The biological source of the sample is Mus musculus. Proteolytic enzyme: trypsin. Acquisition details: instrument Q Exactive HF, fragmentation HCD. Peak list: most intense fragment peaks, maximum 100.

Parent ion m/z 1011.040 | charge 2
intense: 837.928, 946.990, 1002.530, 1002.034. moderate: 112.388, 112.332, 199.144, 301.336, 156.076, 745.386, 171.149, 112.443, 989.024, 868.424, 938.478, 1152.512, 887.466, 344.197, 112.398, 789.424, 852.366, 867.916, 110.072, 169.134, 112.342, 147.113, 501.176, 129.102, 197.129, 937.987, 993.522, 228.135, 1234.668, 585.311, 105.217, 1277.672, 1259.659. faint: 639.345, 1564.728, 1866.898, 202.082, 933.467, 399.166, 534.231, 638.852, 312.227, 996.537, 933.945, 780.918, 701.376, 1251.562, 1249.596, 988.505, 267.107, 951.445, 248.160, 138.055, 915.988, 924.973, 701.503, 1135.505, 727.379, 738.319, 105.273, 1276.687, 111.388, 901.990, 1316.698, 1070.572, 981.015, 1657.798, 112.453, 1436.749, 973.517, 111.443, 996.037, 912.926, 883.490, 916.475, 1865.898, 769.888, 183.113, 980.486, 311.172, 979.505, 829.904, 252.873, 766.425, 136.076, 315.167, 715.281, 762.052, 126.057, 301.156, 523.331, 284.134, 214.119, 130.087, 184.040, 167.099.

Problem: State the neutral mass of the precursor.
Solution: Subtract 1.00728 from the m/z and multiply the result by 2: 2020.065 Da.

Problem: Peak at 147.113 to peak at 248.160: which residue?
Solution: A gap of 101.047 fits threonine (T), residue mass 101.048.

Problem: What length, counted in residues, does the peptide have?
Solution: Residues: 16.

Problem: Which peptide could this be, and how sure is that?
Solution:
1. SNLNRQFLFRPWDVTK - confident, 99%

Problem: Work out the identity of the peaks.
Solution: 837.928 (b13++), 1002.530 (parent-NH3++), 1002.034 (parent-H2O++), 745.386 (y6), 887.466 (b14++), 147.113 (y1), 129.102 (y1-H2O), 937.987 (b15++), 585.311 (b5), 1259.659 (b10-NH3), 202.082 (b2), 399.166 (int PWD), 638.852 (b10++), 248.160 (y2), 727.379 (y6-H2O), 1276.687 (b10), 901.990 (y14-NH3++), 1657.798 (b13-NH3), 1436.749 (y11), 973.517 (b8), 883.490 (y7-H2O), 315.167 (b3), 130.087 (y1-NH3)

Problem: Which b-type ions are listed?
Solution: b2, b3, b5, b8, b10, b13, b14 and b15.

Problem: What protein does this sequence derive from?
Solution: Ubiquitin-like modifier-activating enzyme 1 (Uba1, Q02053), residues 511 to 526.

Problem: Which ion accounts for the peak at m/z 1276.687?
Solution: The signal at m/z 1276.687 is annotated b10: the first 10 residues (SNLNRQFLFR), charge 1+.

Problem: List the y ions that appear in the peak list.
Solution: y1, y2, y6 and y11.